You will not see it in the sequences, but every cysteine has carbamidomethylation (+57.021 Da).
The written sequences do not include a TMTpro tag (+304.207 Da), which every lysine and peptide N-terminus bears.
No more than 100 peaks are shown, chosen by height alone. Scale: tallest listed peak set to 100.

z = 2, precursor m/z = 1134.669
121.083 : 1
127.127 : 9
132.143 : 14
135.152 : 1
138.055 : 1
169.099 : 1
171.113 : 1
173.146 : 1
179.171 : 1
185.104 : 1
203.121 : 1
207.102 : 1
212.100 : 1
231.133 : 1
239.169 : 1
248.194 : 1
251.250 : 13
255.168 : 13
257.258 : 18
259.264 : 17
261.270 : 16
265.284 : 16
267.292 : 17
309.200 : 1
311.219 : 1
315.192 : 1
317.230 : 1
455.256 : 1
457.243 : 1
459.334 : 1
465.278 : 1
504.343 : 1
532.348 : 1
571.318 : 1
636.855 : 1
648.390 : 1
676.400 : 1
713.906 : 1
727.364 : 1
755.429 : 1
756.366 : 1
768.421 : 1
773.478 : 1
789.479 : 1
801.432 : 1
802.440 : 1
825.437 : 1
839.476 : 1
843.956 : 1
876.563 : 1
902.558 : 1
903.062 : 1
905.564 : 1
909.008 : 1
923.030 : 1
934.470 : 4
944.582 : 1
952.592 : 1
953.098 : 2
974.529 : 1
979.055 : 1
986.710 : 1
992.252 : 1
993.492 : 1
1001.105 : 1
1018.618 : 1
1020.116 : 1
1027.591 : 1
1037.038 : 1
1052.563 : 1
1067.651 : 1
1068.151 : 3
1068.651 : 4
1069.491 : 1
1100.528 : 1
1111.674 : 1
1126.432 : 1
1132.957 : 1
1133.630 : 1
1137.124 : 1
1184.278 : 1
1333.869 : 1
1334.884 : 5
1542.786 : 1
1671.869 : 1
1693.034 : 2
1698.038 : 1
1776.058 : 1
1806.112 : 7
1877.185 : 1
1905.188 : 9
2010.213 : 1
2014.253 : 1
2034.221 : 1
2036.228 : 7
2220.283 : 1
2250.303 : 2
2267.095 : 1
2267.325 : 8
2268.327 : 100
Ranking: {"NLGSLLKPGGFLVMVD": "90%"}
Elemental formula: C92[13C]14H176N20[15N]4O27S
Monoisotopic mass: 2267.3209 Da
Cleavages seen: 10 of 15
Neutral mass: 2267.323 Da
Cleavage: one end was not made by the enzyme
Explained peaks:
- 127.127: reporter ion
- 132.143: reporter ion
- 135.152: reporter ion
- 504.343: a2
- 532.348: b2
- 676.400: b4
- 789.479: b5
- 902.558: b6
- 934.470: y9
- 944.582: b13-NH3++
- 953.098: b13++
- 1018.618: b14++
- 1068.151: b15++
- 1068.651: b15++ isotope
- 1693.034: b11
- 1806.112: b12
- 1877.185: a13
- 1905.188: b13
- 2036.228: b14
- 2268.327: parent

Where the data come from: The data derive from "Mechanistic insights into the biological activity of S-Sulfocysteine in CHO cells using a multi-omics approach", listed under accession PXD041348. Organism(s): Cricetulus griseus. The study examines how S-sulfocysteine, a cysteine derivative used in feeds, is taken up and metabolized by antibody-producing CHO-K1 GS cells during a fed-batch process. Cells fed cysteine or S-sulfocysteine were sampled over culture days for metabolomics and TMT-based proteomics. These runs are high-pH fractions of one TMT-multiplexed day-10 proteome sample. Sample details: run type: fraction series; strain: CHO-K1 GS; material: cells; extract: tryptic peptides, high pH reversed-phase fraction; fraction: fraction 4. Digested with trypsin. Tandem mass spectra were obtained on timsTOF Pro.